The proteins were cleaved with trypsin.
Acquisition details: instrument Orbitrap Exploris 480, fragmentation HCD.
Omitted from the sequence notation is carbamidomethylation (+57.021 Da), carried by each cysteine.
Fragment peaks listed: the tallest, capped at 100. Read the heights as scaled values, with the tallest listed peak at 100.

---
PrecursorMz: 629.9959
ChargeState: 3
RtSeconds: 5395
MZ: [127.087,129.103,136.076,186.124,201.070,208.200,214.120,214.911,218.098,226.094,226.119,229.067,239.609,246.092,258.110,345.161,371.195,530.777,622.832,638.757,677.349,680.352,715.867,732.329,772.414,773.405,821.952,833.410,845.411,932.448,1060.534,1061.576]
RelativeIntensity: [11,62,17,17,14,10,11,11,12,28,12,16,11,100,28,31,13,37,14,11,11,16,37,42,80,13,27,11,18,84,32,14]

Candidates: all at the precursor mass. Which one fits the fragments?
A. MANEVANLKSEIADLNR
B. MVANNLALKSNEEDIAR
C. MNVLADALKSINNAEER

Selected: C, MNVLADALKSINNAEER. How many b and y ions match? 0 for A, 0 for B and 12 for C.

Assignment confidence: very strong, 99%
Ions assigned:
- y6, 732.329
- y7, 845.411
- y8, 932.448
- y9, 1060.534
- y9++, 530.777
- y11++, 622.832
- y12++, 680.352
- y13++, 715.867
- y14++, 772.414
- y15++, 821.952
- b2, 246.092
- b3, 345.161
- b2-NH3, 229.067
- a2, 218.098
- NV-CO internal, 186.124
- NV internal, 214.120
- ADA internal, 258.110
- LADA internal, 371.195